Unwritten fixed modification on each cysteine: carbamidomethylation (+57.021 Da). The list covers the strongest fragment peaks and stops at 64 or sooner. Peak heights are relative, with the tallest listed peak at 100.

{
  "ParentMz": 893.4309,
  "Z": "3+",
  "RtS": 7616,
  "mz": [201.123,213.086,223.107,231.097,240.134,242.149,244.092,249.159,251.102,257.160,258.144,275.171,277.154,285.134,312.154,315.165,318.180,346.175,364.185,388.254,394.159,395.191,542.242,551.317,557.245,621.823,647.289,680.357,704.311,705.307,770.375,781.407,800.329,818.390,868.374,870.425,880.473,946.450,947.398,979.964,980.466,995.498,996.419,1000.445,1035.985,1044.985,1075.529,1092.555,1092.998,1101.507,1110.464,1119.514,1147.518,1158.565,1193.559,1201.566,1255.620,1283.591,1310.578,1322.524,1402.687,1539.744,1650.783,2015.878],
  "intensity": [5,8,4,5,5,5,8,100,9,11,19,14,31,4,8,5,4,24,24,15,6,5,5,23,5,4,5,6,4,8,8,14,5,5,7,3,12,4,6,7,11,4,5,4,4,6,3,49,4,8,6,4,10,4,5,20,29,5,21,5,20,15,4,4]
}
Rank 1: IYSLNEGYAQHFYPDVTEYLQK
Confidence: 99%
Modified residues: none
Calculated monoisotopic mass: 2677.2700 Da
Precursor error: +0.3 ppm
Intensity explained: 80%
Bonds covered: 15 of 21
Neutral mass: 2677.271 Da
Residues the ladder does not order: I1-Y2, N5-E6, G7-Q10, Q21-K22
Assignments: 201.12 internal SL, 213.09 internal PD, 223.11 internal YS-CO, 231.10 internal TE, 242.15 internal LQ, 244.09 internal NE, 249.16 a2, 251.10 internal YS, 257.16 y2-H2O, 258.14 y2-NH3, 275.17 y2, 277.15 b2, 285.13 internal HF, 312.15 internal PDV, 315.17 internal SLN, 346.18 b3-H2O, 364.19 b3, 388.25 y3, 394.16 internal TEY, 542.24 internal PDVTE, 551.32 y4, 680.36 y5, 705.31 internal PDVTEY, 770.38 y12 2+, 781.41 y6, 880.47 y7, 979.96 y16 2+, 980.47 y16 2+ iso1, 995.50 y8, 1075.53 y9-NH3, 1092.56 y9, 1093.00 y18-NH3 2+, 1101.51 y18 2+, 1193.56 b20-H2O 2+, 1201.57 y20 2+, 1255.62 y10, 1402.69 y11, 1539.74 y12, 1650.78 y13-NH3

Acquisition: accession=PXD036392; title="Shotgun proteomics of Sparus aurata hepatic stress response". Species sampled: Sparus aurata. The proteins underwent trypsin digestion. Acquired on Q Exactive.